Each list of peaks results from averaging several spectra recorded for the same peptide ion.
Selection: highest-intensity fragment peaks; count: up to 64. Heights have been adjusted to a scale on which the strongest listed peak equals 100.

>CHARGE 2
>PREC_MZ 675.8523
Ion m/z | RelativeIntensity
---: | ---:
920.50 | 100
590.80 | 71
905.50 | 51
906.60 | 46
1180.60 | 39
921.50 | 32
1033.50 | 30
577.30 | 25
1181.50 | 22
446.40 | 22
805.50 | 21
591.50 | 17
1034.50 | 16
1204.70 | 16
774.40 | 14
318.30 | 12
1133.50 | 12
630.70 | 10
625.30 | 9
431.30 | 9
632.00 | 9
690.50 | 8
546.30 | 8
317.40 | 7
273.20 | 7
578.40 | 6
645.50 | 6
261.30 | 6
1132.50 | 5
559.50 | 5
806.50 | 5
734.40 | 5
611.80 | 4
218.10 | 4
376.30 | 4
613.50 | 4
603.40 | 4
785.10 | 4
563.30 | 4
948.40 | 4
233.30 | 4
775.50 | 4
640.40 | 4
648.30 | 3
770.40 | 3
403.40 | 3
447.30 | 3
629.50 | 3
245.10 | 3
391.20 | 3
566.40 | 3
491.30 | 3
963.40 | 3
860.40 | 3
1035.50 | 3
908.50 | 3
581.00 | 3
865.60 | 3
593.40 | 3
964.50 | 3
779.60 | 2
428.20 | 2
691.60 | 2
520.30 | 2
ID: AVFLDDIMEVAK (0.99)
Modifications: none
Bond coverage: 11 of 11
Protein match: Probable arginine--tRNA ligase, cytoplasmic (mrs1, O74781)
Protein positions: 427-438
Residues whose order the peaks leave open: none
Annotation:
920.50 → y8
590.80 → y10++
905.50 → b8
1180.60 → y10
921.50 → y8 iso1
1033.50 → y9
577.30 → y5
1181.50 → y10 iso1
446.40 → y4
805.50 → y7
1204.70 → b11
774.40 → b7
318.30 → b3
1133.50 → b10
431.30 → b4
690.50 → y6
546.30 → b5
317.40 → y3
578.40 → y5 iso1
806.50 → y7 iso1
218.10 → y2
775.50 → b7 iso1
640.40 → y11++
447.30 → y4 iso1
428.20 → y4-H2O
691.60 → y6 iso1

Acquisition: Sampled organism(s): Schizosaccharomyces pombe. MS2 fragmentation method: CID. Fragments were measured at unit resolution, so match them within 0.5 m/z.